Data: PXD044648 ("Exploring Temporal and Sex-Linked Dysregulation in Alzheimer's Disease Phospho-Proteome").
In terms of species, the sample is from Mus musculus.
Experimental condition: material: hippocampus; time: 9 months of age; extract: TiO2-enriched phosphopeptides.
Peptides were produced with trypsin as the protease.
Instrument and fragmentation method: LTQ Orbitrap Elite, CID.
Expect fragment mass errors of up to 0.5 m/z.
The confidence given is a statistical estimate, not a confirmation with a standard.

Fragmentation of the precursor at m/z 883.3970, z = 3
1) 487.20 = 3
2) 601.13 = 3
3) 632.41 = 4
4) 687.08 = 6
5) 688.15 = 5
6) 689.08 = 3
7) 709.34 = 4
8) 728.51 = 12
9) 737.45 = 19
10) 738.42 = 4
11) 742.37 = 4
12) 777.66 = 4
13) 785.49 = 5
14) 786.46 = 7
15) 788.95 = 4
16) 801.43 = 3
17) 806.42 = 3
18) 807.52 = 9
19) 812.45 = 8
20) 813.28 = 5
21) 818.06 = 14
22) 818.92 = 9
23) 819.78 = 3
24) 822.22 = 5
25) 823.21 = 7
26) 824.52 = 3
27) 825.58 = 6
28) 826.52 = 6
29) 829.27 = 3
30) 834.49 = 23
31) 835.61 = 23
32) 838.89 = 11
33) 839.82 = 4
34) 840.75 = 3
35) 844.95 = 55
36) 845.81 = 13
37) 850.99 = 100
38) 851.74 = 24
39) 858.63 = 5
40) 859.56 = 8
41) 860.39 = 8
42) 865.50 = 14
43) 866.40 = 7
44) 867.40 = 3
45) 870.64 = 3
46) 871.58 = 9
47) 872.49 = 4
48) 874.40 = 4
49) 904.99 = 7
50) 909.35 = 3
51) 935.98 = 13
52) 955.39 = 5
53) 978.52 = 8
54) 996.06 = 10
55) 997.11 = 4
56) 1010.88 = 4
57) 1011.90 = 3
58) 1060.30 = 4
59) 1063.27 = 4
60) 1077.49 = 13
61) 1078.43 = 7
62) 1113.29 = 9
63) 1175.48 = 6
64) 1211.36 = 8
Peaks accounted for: y7 = 742.37; y8 +S[Phospho] = 909.35; y10 +PA = 1077.49; y18++ = 996.06; y22+++ = 807.52; y23+++ +I = 844.95; b8 = 812.45; b11 +S[Phospho]PV = 1175.48; y13-H2O++ = 728.51; b10-H3PO4 = 978.52; b17-H3PO4++ = 904.99; p-H3PO4+++ = 850.99; b8 M+1 = 813.28; y10 M+1 = 1078.43
Best match: DIATEKPGS[Phospho]PVKST[Phospho]PAS[Phospho]PVQSPSK, doubtful / DIATEKPGS[Phospho]PVKST[Phospho]PASPVQS[Phospho]PSK, doubtful / DIATEKPGS[Phospho]PVKS[Phospho]TPAS[Phospho]PVQSPSK, doubtful / DIATEKPGS[Phospho]PVKS[Phospho]TPASPVQS[Phospho]PSK, doubtful
These differ only in where the modification sits.
Precursor neutral mass: 2647.169 Da